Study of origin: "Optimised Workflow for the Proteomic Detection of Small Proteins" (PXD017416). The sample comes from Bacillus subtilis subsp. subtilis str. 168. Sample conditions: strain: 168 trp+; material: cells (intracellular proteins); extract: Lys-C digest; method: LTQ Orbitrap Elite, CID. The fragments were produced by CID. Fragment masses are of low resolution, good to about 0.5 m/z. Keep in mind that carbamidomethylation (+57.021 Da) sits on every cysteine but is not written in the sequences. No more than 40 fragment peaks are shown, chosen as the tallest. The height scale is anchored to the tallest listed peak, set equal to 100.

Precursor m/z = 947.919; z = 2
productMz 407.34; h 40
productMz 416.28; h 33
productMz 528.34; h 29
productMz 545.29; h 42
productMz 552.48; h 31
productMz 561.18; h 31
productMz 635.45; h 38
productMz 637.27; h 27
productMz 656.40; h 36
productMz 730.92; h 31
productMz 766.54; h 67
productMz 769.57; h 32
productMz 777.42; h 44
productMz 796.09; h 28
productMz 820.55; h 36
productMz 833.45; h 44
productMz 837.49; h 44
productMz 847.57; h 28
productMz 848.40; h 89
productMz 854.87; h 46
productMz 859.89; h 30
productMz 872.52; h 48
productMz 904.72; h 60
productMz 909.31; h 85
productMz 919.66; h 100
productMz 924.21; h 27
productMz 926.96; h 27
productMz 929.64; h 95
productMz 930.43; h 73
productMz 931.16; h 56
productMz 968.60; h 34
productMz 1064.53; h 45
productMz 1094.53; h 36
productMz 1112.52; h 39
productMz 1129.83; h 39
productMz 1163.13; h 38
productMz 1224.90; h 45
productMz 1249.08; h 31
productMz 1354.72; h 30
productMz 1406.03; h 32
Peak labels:
766.54 y6
837.49 y7 +A
1064.53 y9 +LN
796.09 y14-18^2+
1354.72 b14-17
Shortlist:
1) ASGADENDALNALEETM(+15.99)K	50%
2) another sequence or form	50%